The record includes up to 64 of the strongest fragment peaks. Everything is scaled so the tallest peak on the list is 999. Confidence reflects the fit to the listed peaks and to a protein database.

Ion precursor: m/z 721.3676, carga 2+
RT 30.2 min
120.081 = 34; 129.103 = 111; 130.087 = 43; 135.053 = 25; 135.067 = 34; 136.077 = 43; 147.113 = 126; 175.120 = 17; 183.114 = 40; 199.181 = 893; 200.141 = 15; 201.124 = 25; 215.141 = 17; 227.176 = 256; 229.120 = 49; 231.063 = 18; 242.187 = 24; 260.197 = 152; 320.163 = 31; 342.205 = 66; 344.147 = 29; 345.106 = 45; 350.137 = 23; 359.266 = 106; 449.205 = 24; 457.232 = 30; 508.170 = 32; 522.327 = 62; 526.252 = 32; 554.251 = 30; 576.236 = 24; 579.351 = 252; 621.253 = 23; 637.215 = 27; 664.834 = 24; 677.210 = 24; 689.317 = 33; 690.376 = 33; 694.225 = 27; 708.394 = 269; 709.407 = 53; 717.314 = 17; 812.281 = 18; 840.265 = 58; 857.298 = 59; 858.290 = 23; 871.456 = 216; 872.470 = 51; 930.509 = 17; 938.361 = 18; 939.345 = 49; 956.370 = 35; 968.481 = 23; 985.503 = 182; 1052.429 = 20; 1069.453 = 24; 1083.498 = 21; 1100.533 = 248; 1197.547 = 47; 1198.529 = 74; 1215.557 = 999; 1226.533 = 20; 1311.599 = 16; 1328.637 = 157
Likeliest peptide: LLDDNYEGYVLK, probability 0.65; alternatively LIDDNYEGYVLK, probability 0.30
Identified fragments for the leading candidate:
120.081 = 34 [n/a]; 129.103 = 111 [y1-H2O]; 130.087 = 43 [y1-NH3]; 135.053 = 25 [n/a]; 135.067 = 34 [n/a]; 136.077 = 43 [imm(Y)]; 147.113 = 126 [y1]; 175.120 = 17 [n/a]; 183.114 = 40 [n/a]; 199.181 = 893 [a2]; 200.141 = 15 [n/a]; 201.124 = 25 [int. LD-CO]; 215.141 = 17 [n/a]; 227.176 = 256 [b2]; 229.120 = 49 [int. LD]; 231.063 = 18 [int. DD]; 242.187 = 24 [y2-H2O]; 260.197 = 152 [y2]; 320.163 = 31 [int. GYV]; 342.205 = 66 [b3]; 344.147 = 29 [int. LDD]; 345.106 = 45 [int. DDN]; 350.137 = 23 [int. YEG]; 359.266 = 106 [y3]; 449.205 = 24 [int. EGYV]; 457.232 = 30 [b4]; 508.170 = 32 [int. DDNY]; 522.327 = 62 [y4]; 526.252 = 32 [n/a]; 554.251 = 30 [b5-NH3]; 576.236 = 24 [n/a]; 579.351 = 252 [y5]; 621.253 = 23 [n/a]; 637.215 = 27 [n/a]; 664.834 = 24 [n/a]; 677.210 = 24 [n/a]; 689.317 = 33 [n/a]; 690.376 = 33 [n/a]; 694.225 = 27 [n/a]; 708.394 = 269 [y6]; 709.407 = 53 [n/a]; 717.314 = 17 [b6-NH3]; 812.281 = 18 [n/a]; 840.265 = 58 [n/a]; 857.298 = 59 [n/a]; 858.290 = 23 [n/a]; 871.456 = 216 [y7]; 872.470 = 51 [n/a]; 930.509 = 17 [n/a]; 938.361 = 18 [n/a]; 939.345 = 49 [n/a]; 956.370 = 35 [n/a]; 968.481 = 23 [y8-NH3]; 985.503 = 182 [y8]; 1052.429 = 20 [n/a]; 1069.453 = 24 [n/a]; 1083.498 = 21 [y9-NH3]; 1100.533 = 248 [y9]; 1197.547 = 47 [y10-H2O]; 1198.529 = 74 [y10-NH3]; 1215.557 = 999 [y10]; 1226.533 = 20 [n/a]; 1311.599 = 16 [n/a]; 1328.637 = 157 [y11]

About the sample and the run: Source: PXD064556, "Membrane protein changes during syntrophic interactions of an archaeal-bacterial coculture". Species listed for the study: Nitratidesulfovibrio vulgaris str. Hildenborough and Methanococcus maripaludis S2. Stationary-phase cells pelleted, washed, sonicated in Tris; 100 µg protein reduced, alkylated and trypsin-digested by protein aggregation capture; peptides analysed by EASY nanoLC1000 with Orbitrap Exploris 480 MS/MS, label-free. The sample: treatment: monoculture; material: whole cells; medium: CCMA medium, anaerobic, 37 °C; time: stationary phase. Protease: trypsin. MS instrument: Orbitrap Exploris 480 | fragmentation: HCD.